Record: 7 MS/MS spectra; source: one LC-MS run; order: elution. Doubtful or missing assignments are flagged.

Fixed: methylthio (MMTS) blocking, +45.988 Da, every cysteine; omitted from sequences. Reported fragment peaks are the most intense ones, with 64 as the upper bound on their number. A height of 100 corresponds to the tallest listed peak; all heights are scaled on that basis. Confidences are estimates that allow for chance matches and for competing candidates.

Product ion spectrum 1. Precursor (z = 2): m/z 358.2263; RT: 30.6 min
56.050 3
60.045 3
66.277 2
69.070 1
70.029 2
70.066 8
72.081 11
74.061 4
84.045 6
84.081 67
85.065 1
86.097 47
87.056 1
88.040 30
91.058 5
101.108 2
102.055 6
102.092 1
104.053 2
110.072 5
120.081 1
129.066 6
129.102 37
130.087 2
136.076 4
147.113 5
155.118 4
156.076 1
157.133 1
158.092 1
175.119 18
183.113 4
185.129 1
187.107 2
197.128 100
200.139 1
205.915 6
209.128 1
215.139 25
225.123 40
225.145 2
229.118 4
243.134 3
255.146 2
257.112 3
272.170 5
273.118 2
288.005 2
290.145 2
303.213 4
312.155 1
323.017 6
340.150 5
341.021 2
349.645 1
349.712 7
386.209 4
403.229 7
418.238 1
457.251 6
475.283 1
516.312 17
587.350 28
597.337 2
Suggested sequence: KAKPGSK
Assignment confidence: 25%
Identified fragments:
56.050 3 n/a
60.045 3 immonium S
66.277 2 n/a
69.070 1 n/a
70.029 2 n/a
70.066 8 immonium P
72.081 11 n/a
74.061 4 n/a
84.045 6 n/a
84.081 67 immonium K-NH3
85.065 1 n/a
86.097 47 n/a
87.056 1 n/a
88.040 30 n/a
91.058 5 n/a
101.108 2 a1
102.055 6 n/a
102.092 1 n/a
104.053 2 n/a
110.072 5 n/a
120.081 1 n/a
129.066 6 n/a
129.102 37 y1-H2O
130.087 2 y1-NH3
136.076 4 n/a
147.113 5 y1
155.118 4 n/a
156.076 1 n/a
157.133 1 n/a
158.092 1 n/a
175.119 18 n/a
183.113 4 b2-NH3
185.129 1 n/a
187.107 2 n/a
197.128 100 n/a
200.139 1 b2
205.915 6 n/a
209.128 1 n/a
215.139 25 n/a
225.123 40 n/a
225.145 2 n/a
229.118 4 n/a
243.134 3 n/a
255.146 2 n/a
257.112 3 n/a
272.170 5 n/a
273.118 2 n/a
288.005 2 n/a
290.145 2 n/a
303.213 4 n/a
312.155 1 n/a
323.017 6 n/a
340.150 5 n/a
341.021 2 n/a
349.645 1 n/a
349.712 7 p-NH3²⁺
386.209 4 n/a
403.229 7 n/a
418.238 1 n/a
457.251 6 n/a
475.283 1 n/a
516.312 17 y5
587.350 28 y6
597.337 2 n/a

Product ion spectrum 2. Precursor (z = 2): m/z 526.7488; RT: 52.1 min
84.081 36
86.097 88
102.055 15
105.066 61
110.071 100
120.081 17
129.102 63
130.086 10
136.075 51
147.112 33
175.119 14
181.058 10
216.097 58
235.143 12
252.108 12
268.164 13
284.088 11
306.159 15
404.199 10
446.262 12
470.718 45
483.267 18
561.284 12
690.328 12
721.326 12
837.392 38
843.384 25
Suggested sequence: unidentified

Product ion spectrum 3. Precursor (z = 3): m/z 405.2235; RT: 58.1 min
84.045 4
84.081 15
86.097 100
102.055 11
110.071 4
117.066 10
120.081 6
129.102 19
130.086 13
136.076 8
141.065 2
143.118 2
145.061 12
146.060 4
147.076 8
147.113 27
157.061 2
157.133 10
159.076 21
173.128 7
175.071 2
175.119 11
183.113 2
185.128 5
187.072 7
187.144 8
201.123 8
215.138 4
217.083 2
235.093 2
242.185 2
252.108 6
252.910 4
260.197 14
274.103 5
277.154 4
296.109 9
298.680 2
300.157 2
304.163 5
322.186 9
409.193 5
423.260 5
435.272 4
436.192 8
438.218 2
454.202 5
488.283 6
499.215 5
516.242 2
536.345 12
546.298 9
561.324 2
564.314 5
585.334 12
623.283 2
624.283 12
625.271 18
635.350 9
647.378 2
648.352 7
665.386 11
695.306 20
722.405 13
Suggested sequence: KGESNLPALER
Assignment confidence: 70%
Identified fragments:
84.045 4 immonium E-H2O
84.081 15 immonium K-NH3
86.097 100 immonium L/I
102.055 11 immonium E
110.071 4 n/a
117.066 10 n/a
120.081 6 n/a
129.102 19 n/a
130.086 13 n/a
136.076 8 n/a
141.065 2 n/a
143.118 2 n/a
145.061 12 n/a
146.060 4 n/a
147.076 8 n/a
147.113 27 n/a
157.061 2 n/a
157.133 10 n/a
159.076 21 n/a
173.128 7 n/a
175.071 2 n/a
175.119 11 y1
183.113 2 n/a
185.128 5 n/a
187.072 7 n/a
187.144 8 n/a
201.123 8 n/a
215.138 4 n/a
217.083 2 n/a
235.093 2 n/a
242.185 2 n/a
252.108 6 n/a
252.910 4 n/a
260.197 14 n/a
274.103 5 internal GES
277.154 4 n/a
296.109 9 n/a
298.680 2 n/a
300.157 2 n/a
304.163 5 y2
322.186 9 n/a
409.193 5 n/a
423.260 5 n/a
435.272 4 n/a
436.192 8 n/a
438.218 2 n/a
454.202 5 n/a
488.283 6 y4
499.215 5 b5-NH3
516.242 2 b5
536.345 12 n/a
546.298 9 n/a
561.324 2 n/a
564.314 5 n/a
585.334 12 y5
623.283 2 n/a
624.283 12 n/a
625.271 18 n/a
635.350 9 n/a
647.378 2 n/a
648.352 7 n/a
665.386 11 n/a
695.306 20 n/a
722.405 13 n/a

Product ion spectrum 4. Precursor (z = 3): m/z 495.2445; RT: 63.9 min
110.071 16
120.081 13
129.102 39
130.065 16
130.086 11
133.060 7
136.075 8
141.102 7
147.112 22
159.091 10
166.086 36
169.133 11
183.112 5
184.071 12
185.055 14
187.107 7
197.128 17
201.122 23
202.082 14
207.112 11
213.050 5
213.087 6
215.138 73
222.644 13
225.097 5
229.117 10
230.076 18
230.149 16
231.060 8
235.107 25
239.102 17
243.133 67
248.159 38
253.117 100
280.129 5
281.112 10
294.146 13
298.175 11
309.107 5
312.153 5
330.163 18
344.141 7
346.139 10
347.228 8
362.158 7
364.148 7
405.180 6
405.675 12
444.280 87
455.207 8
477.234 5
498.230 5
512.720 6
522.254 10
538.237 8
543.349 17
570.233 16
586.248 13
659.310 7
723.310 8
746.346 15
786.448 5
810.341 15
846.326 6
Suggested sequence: none found

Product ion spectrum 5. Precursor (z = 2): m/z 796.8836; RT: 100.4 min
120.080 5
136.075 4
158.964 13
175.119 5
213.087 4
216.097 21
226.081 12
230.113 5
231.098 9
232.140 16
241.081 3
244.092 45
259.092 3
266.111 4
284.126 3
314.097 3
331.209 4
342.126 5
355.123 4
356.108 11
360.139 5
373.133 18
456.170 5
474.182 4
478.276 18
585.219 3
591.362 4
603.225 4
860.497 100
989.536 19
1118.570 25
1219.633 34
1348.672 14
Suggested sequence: no peptide assigned

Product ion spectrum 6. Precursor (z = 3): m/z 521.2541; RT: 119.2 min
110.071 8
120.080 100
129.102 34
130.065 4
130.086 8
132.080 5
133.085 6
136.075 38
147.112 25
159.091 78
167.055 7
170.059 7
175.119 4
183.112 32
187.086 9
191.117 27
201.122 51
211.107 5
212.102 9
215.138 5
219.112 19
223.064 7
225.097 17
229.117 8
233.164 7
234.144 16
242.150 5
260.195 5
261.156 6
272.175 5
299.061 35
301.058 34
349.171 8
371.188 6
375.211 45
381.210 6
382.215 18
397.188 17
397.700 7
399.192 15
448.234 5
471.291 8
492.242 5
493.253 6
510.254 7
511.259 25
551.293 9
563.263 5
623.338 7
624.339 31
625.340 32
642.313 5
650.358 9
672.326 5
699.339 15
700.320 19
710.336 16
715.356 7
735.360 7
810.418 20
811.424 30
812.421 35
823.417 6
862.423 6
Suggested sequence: no confident match

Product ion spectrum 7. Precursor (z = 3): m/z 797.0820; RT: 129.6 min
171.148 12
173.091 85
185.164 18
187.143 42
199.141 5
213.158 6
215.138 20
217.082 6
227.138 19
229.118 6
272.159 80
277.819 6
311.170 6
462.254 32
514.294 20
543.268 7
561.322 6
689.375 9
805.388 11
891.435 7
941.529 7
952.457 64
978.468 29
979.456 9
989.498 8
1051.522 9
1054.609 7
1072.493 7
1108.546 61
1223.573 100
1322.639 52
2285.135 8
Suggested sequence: unknown

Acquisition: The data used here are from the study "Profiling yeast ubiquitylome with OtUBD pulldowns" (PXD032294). The sample was taken from Saccharomyces cerevisiae. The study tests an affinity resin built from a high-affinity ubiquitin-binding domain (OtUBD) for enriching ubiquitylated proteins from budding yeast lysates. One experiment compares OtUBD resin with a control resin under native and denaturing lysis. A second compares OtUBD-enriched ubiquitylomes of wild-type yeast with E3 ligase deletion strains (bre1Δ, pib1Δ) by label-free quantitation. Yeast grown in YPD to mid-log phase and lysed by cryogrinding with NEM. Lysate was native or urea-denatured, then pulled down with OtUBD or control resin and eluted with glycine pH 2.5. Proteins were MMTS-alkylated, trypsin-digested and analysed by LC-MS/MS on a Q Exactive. Conditions of this sample: material: whole cell lysate, affinity pulldown eluate; medium: YPD; time: mid-exponential phase. Proteins were proteolysed with trypsin. MS used: Q Exactive.